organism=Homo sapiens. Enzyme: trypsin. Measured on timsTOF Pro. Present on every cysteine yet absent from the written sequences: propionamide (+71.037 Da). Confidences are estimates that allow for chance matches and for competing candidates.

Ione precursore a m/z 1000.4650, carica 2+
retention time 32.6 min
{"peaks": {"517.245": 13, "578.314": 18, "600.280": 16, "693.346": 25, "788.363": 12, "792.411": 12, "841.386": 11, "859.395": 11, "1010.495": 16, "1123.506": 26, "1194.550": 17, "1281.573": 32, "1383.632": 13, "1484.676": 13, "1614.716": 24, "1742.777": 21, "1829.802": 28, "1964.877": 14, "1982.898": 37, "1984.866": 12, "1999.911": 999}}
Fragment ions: 578.31 is y5, 693.35 is y6, 792.41 is y7, 1123.51 is y10, 1194.55 is y11, 1281.57 is y12, 1614.72 is y15, 1742.78 is y16, 1829.80 is y17, 517.25 is b5, 600.28 is b6-H2O, 788.36 is b8-H2O, 859.40 is b9-H2O, 1999.91 is p
Possible peptides:
* GLSQMTTSADTDVDTSKDK (99%)
Chemical formula: C79H134N22O36S | Precursor mass error: +5.1 ppm | Source protein: Beta-adducin (ADD2, P35612) | Location: 665-683 | Residues the ladder does not order: G1-L2, D10-D12, T15-K19